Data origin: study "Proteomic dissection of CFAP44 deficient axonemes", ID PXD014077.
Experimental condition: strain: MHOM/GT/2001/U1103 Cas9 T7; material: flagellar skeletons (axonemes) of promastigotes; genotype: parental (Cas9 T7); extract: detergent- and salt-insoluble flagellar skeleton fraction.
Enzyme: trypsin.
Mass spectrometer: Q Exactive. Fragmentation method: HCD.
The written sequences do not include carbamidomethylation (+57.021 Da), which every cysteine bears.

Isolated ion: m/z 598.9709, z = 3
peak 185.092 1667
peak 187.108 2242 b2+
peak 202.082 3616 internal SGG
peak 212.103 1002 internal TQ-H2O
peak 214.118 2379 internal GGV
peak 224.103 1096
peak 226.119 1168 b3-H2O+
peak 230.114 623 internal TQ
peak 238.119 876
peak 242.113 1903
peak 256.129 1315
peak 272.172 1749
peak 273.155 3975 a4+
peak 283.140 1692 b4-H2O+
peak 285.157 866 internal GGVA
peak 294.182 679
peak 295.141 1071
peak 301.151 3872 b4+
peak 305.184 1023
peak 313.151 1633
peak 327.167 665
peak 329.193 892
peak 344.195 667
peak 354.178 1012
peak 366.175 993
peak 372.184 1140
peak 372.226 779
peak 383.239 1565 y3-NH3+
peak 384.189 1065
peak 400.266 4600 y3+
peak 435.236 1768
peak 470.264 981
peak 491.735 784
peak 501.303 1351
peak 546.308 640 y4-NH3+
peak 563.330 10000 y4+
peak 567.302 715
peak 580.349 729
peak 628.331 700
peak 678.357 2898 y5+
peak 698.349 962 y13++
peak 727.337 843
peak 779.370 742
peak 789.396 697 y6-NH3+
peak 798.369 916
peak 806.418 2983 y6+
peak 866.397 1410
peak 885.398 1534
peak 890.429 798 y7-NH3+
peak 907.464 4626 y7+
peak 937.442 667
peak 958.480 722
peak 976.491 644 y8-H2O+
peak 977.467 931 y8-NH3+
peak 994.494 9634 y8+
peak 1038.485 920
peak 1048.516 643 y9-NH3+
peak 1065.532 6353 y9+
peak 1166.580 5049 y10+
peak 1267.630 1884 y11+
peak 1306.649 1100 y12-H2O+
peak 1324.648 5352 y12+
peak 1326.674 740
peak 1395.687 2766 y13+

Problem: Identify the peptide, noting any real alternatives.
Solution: VSGGVAGTTASTQDYPRK
Estimated confidence: very high, 99%

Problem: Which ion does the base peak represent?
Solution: Peak at m/z 563.330, assigned y4+: the last 4 residues (YPRK), charge 1+.

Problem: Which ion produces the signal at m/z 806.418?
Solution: What appears at m/z 806.418 is y6+, namely the last 6 residues (QDYPRK), charge 1+.